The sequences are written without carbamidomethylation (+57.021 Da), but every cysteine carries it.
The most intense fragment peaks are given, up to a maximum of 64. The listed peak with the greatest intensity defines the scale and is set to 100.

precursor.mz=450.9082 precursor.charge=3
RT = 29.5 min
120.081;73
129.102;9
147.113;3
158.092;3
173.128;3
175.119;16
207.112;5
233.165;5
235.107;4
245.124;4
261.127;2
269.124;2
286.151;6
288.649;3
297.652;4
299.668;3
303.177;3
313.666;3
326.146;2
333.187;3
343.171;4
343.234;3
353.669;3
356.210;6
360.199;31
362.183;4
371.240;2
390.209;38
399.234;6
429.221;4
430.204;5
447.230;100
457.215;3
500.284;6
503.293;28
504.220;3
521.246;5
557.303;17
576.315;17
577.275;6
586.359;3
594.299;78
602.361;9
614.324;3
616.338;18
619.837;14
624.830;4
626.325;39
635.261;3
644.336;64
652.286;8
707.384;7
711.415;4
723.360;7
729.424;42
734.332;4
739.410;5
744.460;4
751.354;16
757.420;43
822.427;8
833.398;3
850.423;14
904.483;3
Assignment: RELTGSLFSGQR 0.99
Modifications: none
Chemical formula: C57H95N19O19
Cleavages seen: 10 of 11
Precursor neutral mass: 1349.703 Da
Residues whose order the peaks leave open: R1-E2
Peak assignments:
120.081;73 [imm(F)]
129.102;9 [unassigned]
147.113;3 [unassigned]
158.092;3 [y1-NH3]
173.128;3 [unassigned]
175.119;16 [y1]
207.112;5 [int FS-CO]
233.165;5 [unassigned]
235.107;4 [int FS]
245.124;4 [unassigned]
261.127;2 [unassigned]
269.124;2 [b2-NH3]
286.151;6 [b2]
288.649;3 [y5-H2O(2+)]
297.652;4 [y5(2+)]
299.668;3 [unassigned]
303.177;3 [y2]
313.666;3 [b6-H2O(2+)]
326.146;2 [unassigned]
333.187;3 [unassigned]
343.171;4 [y3-NH3]
343.234;3 [unassigned]
353.669;3 [unassigned]
356.210;6 [unassigned]
360.199;31 [y3]
362.183;4 [unassigned]
371.240;2 [a3]
390.209;38 [unassigned]
399.234;6 [b3]
429.221;4 [y4-H2O]
430.204;5 [y4-NH3]
447.230;100 [y4]
457.215;3 [unassigned]
500.284;6 [b4]
503.293;28 [unassigned]
504.220;3 [unassigned]
521.246;5 [unassigned]
557.303;17 [b5]
576.315;17 [unassigned]
577.275;6 [y5-NH3]
586.359;3 [unassigned]
594.299;78 [y5]
602.361;9 [unassigned]
614.324;3 [unassigned]
616.338;18 [a6]
619.837;14 [unassigned]
624.830;4 [unassigned]
626.325;39 [b6-H2O]
635.261;3 [unassigned]
644.336;64 [b6]
652.286;8 [unassigned]
707.384;7 [y6]
711.415;4 [unassigned]
723.360;7 [unassigned]
729.424;42 [a7]
734.332;4 [unassigned]
739.410;5 [b7-H2O]
744.460;4 [unassigned]
751.354;16 [unassigned]
757.420;43 [b7]
822.427;8 [unassigned]
833.398;3 [unassigned]
850.423;14 [unassigned]
904.483;3 [b8]

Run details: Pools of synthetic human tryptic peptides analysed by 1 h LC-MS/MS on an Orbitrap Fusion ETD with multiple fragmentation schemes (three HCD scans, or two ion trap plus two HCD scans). Recorded for this sample: run type: standard. Fragment ions were generated by HCD. The peptides are synthetic standards.